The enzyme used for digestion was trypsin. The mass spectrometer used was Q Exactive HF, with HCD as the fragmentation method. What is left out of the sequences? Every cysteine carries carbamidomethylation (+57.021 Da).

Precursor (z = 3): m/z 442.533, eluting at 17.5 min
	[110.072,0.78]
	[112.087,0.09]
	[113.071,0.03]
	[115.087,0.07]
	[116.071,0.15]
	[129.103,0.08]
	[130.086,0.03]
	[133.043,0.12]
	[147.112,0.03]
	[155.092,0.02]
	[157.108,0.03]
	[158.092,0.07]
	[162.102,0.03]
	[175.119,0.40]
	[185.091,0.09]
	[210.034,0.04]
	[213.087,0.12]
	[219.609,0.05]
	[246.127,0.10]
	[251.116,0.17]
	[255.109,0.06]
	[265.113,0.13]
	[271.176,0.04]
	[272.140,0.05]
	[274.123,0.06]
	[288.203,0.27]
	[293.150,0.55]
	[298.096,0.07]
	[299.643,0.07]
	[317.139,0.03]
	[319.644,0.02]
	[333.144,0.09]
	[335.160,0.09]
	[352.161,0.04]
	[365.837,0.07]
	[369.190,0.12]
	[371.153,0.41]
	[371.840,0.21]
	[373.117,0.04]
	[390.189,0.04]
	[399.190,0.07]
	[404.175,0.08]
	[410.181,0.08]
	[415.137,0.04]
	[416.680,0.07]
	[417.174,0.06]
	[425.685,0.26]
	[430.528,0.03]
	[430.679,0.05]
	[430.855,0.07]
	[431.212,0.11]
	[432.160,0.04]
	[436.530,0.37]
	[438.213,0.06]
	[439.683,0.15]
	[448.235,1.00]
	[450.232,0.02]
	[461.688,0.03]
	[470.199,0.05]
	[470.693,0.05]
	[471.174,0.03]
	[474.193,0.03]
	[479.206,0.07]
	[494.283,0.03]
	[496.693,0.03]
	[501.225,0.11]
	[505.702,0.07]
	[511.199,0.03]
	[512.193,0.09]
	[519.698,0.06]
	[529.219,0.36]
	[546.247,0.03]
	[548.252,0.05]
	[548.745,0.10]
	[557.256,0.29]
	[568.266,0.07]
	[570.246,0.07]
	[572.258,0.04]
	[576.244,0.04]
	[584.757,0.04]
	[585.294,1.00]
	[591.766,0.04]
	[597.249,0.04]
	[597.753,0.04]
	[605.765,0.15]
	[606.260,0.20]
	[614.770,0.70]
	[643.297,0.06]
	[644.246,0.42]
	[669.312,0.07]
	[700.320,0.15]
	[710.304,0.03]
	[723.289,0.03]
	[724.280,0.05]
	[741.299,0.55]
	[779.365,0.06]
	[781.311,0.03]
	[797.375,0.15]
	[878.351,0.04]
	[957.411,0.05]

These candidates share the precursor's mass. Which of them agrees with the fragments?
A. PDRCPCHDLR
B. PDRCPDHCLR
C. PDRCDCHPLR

B (PDRCPDHCLR). How many b and y ions does each candidate match? 15 for A, 22 for B and 16 for C.

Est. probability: 99%
Ion assignments: 110.072: H immonium, 112.087: R-NH3 immonium, 133.043: C(cam) immonium, 157.108: y1-H2O, 158.092: y1-NH3, 175.119: y1, 185.091: a2, 213.087: b2, 246.127: int CL-CO, 265.113: b4^2, 271.176: y2-NH3, 274.123: int CL, 288.203: y2, 293.150: y4^2, 298.096: int HC, 317.139: int RC, 352.161: b3-NH3, 369.190: b3, 371.153: b6^2, 371.840: y8^3, 373.117: int CPD, 390.189: y6-H2O^2, 399.190: y6^2, 410.181: y9^3, 430.679: b7-H2O^2, 431.212: y3-NH3, 436.530: p-H2O^3, 439.683: b7^2, 448.235: y3, 470.199: y7-H2O^2, 470.693: y7-NH3^2, 479.206: y7^2, 501.225: a4, 512.193: b4-NH3, 519.698: b8^2, 529.219: b4, 548.252: y8-H2O^2, 548.745: y8-NH3^2, 557.256: y8^2, 568.266: y4-NH3, 576.244: b9^2, 585.294: y4, 605.765: y9-H2O^2, 606.260: y9-NH3^2, 614.770: y9^2, 700.320: y5, 723.289: b6-H2O, 724.280: b6-NH3, 741.299: b6, 779.365: y6-H2O, 797.375: y6, 878.351: b7, 957.411: y7